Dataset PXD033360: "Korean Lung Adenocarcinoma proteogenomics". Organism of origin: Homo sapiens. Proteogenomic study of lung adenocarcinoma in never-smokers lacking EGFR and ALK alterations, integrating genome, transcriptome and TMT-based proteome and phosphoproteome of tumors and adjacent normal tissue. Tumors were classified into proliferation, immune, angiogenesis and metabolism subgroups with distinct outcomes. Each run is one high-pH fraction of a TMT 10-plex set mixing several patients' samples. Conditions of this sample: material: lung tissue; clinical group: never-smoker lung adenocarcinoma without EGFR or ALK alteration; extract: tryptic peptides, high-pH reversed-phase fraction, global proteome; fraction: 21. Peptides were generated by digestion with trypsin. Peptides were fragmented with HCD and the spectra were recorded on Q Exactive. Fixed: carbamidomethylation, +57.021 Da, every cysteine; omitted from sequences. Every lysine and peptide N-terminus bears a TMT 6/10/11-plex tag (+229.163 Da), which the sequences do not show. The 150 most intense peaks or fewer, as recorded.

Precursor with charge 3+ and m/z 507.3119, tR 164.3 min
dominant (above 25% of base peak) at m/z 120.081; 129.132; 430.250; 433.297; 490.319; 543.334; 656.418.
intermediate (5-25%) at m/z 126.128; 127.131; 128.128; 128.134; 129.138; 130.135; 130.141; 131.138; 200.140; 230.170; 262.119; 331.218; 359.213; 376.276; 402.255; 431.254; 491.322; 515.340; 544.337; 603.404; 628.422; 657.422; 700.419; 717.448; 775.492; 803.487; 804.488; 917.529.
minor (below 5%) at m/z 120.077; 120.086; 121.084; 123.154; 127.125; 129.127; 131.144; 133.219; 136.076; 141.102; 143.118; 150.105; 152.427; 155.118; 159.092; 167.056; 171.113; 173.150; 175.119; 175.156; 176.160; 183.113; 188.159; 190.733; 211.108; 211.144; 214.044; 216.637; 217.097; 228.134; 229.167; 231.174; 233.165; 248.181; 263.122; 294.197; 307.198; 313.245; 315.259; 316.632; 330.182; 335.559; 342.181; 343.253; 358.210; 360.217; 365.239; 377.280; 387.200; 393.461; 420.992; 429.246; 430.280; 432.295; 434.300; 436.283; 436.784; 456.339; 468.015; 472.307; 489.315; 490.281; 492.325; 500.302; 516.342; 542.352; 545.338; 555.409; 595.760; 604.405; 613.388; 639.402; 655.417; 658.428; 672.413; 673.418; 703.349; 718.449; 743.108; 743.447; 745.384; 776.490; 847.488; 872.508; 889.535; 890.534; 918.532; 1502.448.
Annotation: 376.276 -> y1 +K, 433.297 -> y2 +G, 490.319 -> y3 +G, 603.404 -> y4 +L, 717.448 -> y5 +N, 359.213 -> b1 +E, 430.250 -> b2 +A, 543.334 -> b3 +L, 656.418 -> b4 +L, 803.487 -> b5 +F, 917.529 -> b6 +N, 472.307 -> y3-H2O, 700.419 -> y5-NH3, 847.488 -> y6-NH3, 331.218 -> a1, 402.255 -> a2, 515.340 -> a3, 628.422 -> a4, 775.492 -> a5, 889.535 -> a6, 143.118 -> int LG-CO, 171.113 -> int LG, 200.140 -> int NL-CO, 228.134 -> int NL, 262.119 -> int FN, 120.081 -> imm(F), 230.170 -> intact tag, 126.128 -> tag reporter, 127.125 -> tag reporter, 127.131 -> tag reporter, 128.128 -> tag reporter, 128.134 -> tag reporter, 129.127 -> tag reporter, 129.132 -> tag reporter, 129.138 -> tag reporter, 130.135 -> tag reporter, 130.141 -> tag reporter, 131.138 -> tag reporter, 131.144 -> tag reporter, 121.084 -> imm(F) isotope, 231.174 -> intact tag isotope, 263.122 -> int FN isotope, 360.217 -> b1 isotope, 377.280 -> y1 isotope, 431.254 -> b2 isotope, 434.300 -> y2 isotope, 491.322 -> y3 isotope, 492.325 -> y3 2nd isotope, 516.342 -> a3 isotope, 544.337 -> b3 isotope, 545.338 -> b3 2nd isotope, 604.405 -> y4 isotope, 657.422 -> b4 isotope, 658.428 -> b4 2nd isotope, 718.449 -> y5 isotope, 776.490 -> a5 isotope, 804.488 -> b5 isotope, 890.534 -> a6 isotope, 918.532 -> b6 isotope
First choice: EALLFNLGGK
Probability correct: 99%
Modified residues: only the fixed ones
Monoisotopic mass: 1518.9176 Da
Intensity explained: 90%
Bonds covered: 9 of 9
From protein: Transmembrane ascorbate-dependent reductase CYB561 (CYB561, P49447)
Neutral mass: 1518.914 Da
Order taken from the database: none